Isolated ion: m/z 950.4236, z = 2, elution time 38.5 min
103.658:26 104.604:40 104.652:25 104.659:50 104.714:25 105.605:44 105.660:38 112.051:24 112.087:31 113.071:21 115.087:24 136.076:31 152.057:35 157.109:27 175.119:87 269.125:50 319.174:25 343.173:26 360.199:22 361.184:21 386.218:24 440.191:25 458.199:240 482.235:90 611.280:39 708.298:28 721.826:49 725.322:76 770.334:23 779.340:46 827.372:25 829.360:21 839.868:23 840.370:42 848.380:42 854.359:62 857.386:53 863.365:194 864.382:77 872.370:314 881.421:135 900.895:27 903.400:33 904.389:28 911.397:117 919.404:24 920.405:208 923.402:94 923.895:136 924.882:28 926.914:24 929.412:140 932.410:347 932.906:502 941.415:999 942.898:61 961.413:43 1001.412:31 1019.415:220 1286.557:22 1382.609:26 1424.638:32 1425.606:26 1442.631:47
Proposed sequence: (cam)-ERDQGGFGDRNEYGSR
Estimated confidence: likely
Competing matches: E(cam)RDQGGFGDRNEYGSR - long shot
Measured neutral mass: 1898.833 Da
Peak assignments under the best match: 112.087 (imm(R-NH3)) | 136.076 (imm(Y)) | 157.109 (y1-H2O) | 175.119 (y1) | 319.174 (y3) | 343.173 (b2) | 440.191 (b3-H2O) | 458.199 (b3) | 482.235 (y4) | 611.280 (y5) | 708.298 (y6-NH3) | 721.826 (y13 2+) | 725.322 (y6) | 770.334 (y14-H2O 2+) | 779.340 (y14 2+) | 829.360 (b7-H2O) | 848.380 (y15-H2O 2+) | 854.359 (b15-H2O 2+) | 857.386 (y15 2+) | 863.365 (b15 2+) | 881.421 (y7) | 904.389 (b8) | 941.415 (precursor-H2O 2+) | 1001.412 (b9-H2O) | 1019.415 (b9) | 1424.638 (y13-H2O) | 1425.606 (y13-NH3) | 1442.631 (y13)

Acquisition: Species in the dataset: Escherichia coli and Homo sapiens. Digestion protease: trypsin. Peptide fragmentation: HCD.